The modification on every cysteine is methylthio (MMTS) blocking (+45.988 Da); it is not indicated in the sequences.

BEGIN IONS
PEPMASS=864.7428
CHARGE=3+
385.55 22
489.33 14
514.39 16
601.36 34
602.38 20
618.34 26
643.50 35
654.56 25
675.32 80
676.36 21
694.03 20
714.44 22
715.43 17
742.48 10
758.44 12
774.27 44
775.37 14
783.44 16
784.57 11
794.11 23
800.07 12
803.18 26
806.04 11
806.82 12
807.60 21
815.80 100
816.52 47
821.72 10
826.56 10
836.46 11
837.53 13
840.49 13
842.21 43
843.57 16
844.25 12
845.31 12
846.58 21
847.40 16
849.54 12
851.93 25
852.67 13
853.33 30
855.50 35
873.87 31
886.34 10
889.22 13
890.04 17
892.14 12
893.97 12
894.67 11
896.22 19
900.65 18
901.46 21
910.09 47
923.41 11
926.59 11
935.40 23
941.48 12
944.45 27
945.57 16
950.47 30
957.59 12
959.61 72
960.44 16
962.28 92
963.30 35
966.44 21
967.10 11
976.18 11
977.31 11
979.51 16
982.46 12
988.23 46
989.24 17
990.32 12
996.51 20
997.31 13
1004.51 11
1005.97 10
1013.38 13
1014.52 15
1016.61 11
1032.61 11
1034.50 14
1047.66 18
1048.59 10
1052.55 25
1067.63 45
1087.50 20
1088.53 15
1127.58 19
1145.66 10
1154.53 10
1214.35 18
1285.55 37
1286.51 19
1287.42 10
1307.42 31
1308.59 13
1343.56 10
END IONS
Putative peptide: EREDGDLFPFTPTVDVVGEANER, secure
Elemental formula: C112H170N30O41 | Precursor mass error: -2.9 ppm | Cleavages seen: 7 of 22 | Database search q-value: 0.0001 | Protein: Carboxylic ester hydrolase (BEMITA_LOCUS12008, A0A9P0CC15)
Marked peaks:
ion	m/z
y15^2+	815.80
b8	962.28
y6	675.32
b17^2+	959.61
b16^2+	910.09
y9 or b18^2+	988.23
y7	774.27
y12	1285.55
y12^2+	643.50
b8 13C	963.30
b11	1307.42
y5	618.34
b11^2+	654.56
b19^2+	1052.55
y6 13C	676.36
y10	1087.50
y13^2+ or b12-H2O^2+	694.03
y12 13C	1286.51
y10 13C	1088.53
y4	489.33
y7 13C	775.37
b11 13C	1308.59

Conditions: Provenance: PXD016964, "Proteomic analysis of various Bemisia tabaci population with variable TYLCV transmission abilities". The sample material stems from Bemisia tabaci. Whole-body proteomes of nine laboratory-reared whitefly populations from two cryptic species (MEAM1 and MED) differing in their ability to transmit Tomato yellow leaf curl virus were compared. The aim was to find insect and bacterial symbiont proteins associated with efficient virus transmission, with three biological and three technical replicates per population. Sample details: material: whole adult insects; medium: cotton seedlings. For digestion, trypsin was used. Mass spectrometer used: LTQ Orbitrap Velos. Low-resolution MS/MS; allow 0.5 m/z on fragment masses.